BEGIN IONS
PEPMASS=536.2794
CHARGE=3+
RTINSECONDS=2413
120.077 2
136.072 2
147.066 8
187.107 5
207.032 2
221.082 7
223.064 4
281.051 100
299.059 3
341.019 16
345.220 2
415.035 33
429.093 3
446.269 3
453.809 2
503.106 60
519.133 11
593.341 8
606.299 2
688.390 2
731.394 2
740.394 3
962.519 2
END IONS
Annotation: y3 +GLR at 345.220; y4 +T at 446.269; y5 +F at 593.341; a2 at 187.107
Plausible peptides: {"DVFLTQYFFTGLR": "90%"}
Monoisotopic mass: 1605.8191 Da | Matched intensity: 6% | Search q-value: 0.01 | Precursor neutral mass: 1605.816 Da | Residues whose order the peaks leave open: D1-F8, G11-R13

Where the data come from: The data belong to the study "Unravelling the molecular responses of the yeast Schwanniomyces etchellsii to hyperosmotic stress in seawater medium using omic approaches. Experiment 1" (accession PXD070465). Experimental condition: organism: Schwanniomyces etchellsii; strain: CECT 11406; material: yeast cells. Proteolytic enzyme: trypsin. Instrument: TripleTOF 6600+.